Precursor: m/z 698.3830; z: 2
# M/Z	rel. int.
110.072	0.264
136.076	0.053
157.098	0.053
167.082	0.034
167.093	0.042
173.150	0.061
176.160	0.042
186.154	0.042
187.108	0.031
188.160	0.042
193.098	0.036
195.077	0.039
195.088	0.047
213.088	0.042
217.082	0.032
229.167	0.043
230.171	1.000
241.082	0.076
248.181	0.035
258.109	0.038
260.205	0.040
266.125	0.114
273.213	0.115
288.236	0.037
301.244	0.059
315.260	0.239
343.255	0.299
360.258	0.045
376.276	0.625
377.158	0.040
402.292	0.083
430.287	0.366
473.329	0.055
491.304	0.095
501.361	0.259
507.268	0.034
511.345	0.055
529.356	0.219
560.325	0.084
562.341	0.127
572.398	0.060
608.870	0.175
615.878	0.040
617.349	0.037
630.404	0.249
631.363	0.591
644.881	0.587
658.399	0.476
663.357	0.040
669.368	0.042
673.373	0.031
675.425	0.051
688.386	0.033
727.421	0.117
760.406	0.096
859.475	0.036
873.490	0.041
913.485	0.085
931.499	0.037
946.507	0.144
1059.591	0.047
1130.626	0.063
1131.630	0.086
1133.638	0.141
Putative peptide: [TMT6plex]-LSVDM[Oxidation]DNK[TMT6plex] (confident, 98%)
Molecular formula: C53[13C]8H104N12[15N]2O20S; Precursor error: +2.4 ppm; Cleavages seen: 4 of 7; Protein match: Sterile alpha motif domain-containing protein 13 (Samd13, D3YUG0); Residues: 2-9; Organism: Mus musculus; Measured neutral mass: 1394.751 Da; Order not shown by the fragments: D4-N7
Fragment assignments:
230.171 → intact tag
315.260 → a1
343.255 → b1
376.276 → y1
402.292 → a2
430.287 → b2
501.361 → a3
511.345 → b3-H2O
529.356 → b3
688.386 → y4-CH4SO
727.421 → b5-CH4SO

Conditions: Source organism: Mus musculus. The study examines signaling changes underlying beta-cell dysfunction in obese diabetic db/db mice and their recovery toward a normal phenotype when moved from a hyperglycemic to a euglycemic environment. Pancreatic islets from db/db and wild-type mice were profiled by TMT-based quantitative phosphoproteomics and sialylated N-glycopeptide proteomics.